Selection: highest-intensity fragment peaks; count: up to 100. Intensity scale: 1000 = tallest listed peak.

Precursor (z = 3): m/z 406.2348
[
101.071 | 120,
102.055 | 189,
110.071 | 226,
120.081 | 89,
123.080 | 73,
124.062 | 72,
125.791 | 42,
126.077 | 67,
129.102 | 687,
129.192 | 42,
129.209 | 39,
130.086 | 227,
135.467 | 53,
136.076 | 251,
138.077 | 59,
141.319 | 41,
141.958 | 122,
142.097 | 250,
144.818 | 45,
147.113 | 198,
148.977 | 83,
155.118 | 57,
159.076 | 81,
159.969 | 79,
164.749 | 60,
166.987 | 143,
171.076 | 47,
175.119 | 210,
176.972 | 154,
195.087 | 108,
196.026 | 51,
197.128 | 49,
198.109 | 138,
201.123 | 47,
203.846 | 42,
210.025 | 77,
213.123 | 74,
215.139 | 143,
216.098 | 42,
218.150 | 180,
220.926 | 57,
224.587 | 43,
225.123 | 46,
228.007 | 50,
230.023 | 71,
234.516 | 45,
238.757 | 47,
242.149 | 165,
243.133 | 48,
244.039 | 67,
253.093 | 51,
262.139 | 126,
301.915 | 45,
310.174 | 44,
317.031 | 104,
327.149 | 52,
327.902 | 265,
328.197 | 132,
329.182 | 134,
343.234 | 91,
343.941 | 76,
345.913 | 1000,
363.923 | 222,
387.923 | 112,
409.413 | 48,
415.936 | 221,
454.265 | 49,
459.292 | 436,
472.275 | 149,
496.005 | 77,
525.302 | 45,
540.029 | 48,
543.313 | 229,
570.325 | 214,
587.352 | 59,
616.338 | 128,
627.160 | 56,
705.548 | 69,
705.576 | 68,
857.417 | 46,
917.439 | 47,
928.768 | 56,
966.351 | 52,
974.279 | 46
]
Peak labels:
147.113: y1 +K
218.150: y2 +A
459.292: y4 +LQ
587.352: y5 +Q
343.234: b3 +KTI
472.275: b4 +E
543.313: b5 +A
129.102: y1-H2O
130.086: y1-NH3
201.123: y2-NH3
328.197: y3-H2O
329.182: y3-NH3
570.325: y5-NH3
213.123: b2-NH3
454.265: b4-H2O
525.302: b5-H2O
101.071: Q immonium
102.055: E immonium
Sequence: KTIEASQLQAK 0.99
Modifications: none; Molecular formula: C52H93N15O18; Theoretical neutral mass: 1215.6823 Da; Precursor mass error: +0.2 ppm; Matched intensity: 33%; Bonds covered: 7 of 10; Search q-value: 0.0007; Measured neutral mass: 1215.683 Da; Order not shown by the fragments: K1-I3, L8-Q9

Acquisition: The specimen is from Synechocystis sp. PCC 6803. The sample: strain: PCC 6803 wild type; material: cells; genotype: wild type carrying rhamnose-inducible FLAG-tagged protein plasmid; medium: CD medium, high-density cultivation; time: 24 h after rhamnose induction; extract: anti-FLAG co-immunoprecipitation eluate. Proteolysis was carried out with trypsin. What were the spectra measured on? Q Exactive HF. These are deconvoluted peaks, so an ion of higher charge, the precursor included, can appear at its 1+ m/z.